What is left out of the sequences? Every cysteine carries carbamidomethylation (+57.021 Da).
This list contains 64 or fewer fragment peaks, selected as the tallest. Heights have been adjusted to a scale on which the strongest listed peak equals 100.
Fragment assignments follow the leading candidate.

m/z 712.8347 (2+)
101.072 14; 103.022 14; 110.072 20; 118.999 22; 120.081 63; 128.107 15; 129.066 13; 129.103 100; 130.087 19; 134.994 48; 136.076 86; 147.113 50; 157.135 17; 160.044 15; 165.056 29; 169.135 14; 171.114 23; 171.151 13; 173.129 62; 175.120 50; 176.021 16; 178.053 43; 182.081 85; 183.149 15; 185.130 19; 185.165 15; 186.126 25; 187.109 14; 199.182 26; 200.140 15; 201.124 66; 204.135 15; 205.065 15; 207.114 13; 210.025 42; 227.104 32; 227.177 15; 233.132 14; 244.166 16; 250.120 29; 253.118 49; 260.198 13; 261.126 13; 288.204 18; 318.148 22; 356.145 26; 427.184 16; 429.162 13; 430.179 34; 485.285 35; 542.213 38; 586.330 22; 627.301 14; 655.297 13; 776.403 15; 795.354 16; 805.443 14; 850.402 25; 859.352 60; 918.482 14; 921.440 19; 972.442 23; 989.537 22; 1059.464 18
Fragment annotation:
182.08	y1
253.12	y2
201.12	b2
627.30	b6
1059.46	b10
173.13	a2
318.15	int LGM(ox)
356.15	int PEE
427.18	int PEEA
542.21	int PEEAD
655.30	int PEEADL
136.08	immonium Y
Interpretation: VTPEEADLGM(ox)IAY
Certainty: 0.75

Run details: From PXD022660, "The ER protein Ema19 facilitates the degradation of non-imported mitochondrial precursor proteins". Organisms in this study: Chlamydomonas reinhardtii and Saccharomyces cerevisiae. Conditions of this sample: material: cell lysate; medium: full medium with 2% glucose; extract: GFP-Trap co-immunoprecipitation, on-bead tryptic digest. Protein cleavage by trypsin. Spectra from Q Exactive HF. Multiply charged fragments may be listed at their singly charged m/z, since the data were charge-deconvoluted.